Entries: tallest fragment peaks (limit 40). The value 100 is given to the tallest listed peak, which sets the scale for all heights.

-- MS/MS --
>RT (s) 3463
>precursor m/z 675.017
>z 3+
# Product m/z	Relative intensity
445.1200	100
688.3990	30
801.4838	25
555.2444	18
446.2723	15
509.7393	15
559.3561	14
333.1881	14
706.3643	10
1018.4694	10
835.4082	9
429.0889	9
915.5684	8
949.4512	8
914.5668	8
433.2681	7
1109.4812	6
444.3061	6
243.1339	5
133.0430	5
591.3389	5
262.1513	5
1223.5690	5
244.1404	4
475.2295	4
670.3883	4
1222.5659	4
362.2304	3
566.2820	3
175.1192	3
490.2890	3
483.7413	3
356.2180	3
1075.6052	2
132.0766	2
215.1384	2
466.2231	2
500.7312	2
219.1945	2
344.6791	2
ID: (itraq8)-GAGTDENC(cam)LIEILASR
Chance of being right: 0.99
Intensity explained: 53% | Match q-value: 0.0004 | Stretches of unproven order: none
Annotated peaks:
688.3990  y6
801.4838  y7
446.2723  y4
559.3561  y5
333.1881  y3
706.3643  b5
835.4082  b6
915.5684  y8 iso1
949.4512  b7
914.5668  y8
433.2681  b2
1109.4812  b8
243.1339  int IE
133.0430  immonium C(cam)
591.3389  b4
262.1513  y2
1223.5690  b9 iso1
244.1404  y2-H2O
670.3883  y6-H2O
1222.5659  b9
362.2304  b1
175.1192  y1
490.2890  b3
356.2180  int LIE
215.1384  int IE-CO

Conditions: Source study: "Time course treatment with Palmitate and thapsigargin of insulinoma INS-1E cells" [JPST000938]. Source species: Rattus rattus. Sample details: material: INS-1E insulinoma cells; strain: INS-1E. Cleavage enzyme: trypsin. Spectra were acquired by HCD fragmentation; the instrument was LTQ Orbitrap Velos.